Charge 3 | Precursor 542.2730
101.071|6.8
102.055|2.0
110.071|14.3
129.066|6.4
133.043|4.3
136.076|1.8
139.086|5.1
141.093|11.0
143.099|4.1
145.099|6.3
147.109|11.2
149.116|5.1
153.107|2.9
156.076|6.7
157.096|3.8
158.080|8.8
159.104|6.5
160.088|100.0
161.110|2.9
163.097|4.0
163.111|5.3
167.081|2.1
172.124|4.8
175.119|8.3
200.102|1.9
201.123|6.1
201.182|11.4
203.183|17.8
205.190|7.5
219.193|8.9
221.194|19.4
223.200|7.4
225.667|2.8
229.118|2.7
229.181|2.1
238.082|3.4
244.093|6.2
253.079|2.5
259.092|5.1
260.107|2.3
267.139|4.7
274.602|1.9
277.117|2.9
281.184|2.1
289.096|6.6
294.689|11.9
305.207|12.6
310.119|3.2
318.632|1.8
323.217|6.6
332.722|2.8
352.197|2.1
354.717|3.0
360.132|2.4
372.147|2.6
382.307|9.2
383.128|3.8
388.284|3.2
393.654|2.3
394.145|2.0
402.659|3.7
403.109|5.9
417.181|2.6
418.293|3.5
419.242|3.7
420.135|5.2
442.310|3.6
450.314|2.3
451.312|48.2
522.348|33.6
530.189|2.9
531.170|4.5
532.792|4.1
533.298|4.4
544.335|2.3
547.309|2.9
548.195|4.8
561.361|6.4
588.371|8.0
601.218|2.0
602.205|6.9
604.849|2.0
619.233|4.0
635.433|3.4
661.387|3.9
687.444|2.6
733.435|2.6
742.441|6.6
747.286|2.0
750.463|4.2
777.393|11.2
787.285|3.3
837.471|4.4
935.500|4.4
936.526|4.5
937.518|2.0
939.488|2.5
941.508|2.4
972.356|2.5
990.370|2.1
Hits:
  QMC(cam)QAQGADLAK(itraq8) (near certain, 99%)
Modifications: carbamidomethylation on C3 and an iTRAQ 8-plex tag on K12
Molecular formula: C59[13C]7H113N20[15N]O22S2
Monoisotopic mass: 1623.8016 Da
Error: -2.7 ppm
Explained intensity: 25%
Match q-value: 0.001
Neutral mass: 1623.797 Da
Order not shown by the fragments: Q1-M2, G7-A8
Fragment matches: 101.071 = a1+, 133.043 = immonium C(cam), 244.093 = GAD internal, 260.107 = b2+, 360.132 = C(cam)QA internal, 372.147 = QGAD internal, 403.109 = b3-NH3+, 420.135 = b3+, 451.312 = y1+, 522.348 = y2+, 530.189 = b4-H2O+, 531.170 = b4-NH3+, 548.195 = b4+, 601.218 = b5-H2O+, 602.205 = b5-NH3+, 619.233 = b5+, 635.433 = y3+, 733.435 = y4-NH3+, 747.286 = b6+, 750.463 = y4+, 787.285 = b7-NH3+, 972.356 = b9-H2O+, 990.370 = b9+

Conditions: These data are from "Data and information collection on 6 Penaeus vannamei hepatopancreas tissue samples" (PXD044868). Species of origin: Penaeus vannamei. Sample conditions: material: hepatopancreas; treatment: white spot syndrome virus infection; time: 12 h post infection. Digestion protease: trypsin. The spectra were recorded on Q Exactive HF.